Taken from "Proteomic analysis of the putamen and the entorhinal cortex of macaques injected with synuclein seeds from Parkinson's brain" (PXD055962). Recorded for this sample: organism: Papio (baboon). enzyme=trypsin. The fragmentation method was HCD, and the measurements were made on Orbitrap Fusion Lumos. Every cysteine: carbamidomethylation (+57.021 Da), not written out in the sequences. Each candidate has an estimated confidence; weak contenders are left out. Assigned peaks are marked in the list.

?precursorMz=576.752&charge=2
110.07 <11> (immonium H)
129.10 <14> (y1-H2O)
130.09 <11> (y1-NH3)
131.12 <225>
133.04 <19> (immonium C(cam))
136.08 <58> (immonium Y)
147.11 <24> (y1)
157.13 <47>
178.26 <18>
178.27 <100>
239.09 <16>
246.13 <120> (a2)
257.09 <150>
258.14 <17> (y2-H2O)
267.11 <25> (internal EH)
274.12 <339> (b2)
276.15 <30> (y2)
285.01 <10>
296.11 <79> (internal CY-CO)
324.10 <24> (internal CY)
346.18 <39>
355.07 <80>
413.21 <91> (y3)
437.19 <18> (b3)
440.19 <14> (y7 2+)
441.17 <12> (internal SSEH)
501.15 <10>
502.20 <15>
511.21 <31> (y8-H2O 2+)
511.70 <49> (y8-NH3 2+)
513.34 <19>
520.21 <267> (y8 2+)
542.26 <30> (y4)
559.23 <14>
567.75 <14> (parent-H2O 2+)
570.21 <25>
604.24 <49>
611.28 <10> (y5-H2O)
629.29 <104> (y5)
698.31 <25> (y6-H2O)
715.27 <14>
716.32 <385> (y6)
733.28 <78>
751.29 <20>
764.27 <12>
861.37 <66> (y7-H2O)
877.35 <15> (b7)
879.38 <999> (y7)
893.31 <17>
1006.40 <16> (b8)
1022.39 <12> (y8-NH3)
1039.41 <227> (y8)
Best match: LCYSSEHEK
Estimated confidence: 99%
PTMs: only the fixed ones | Formula: C48H73N13O18S | Explained intensity: 77% | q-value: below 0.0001 | Order not fixed by the main ion series: none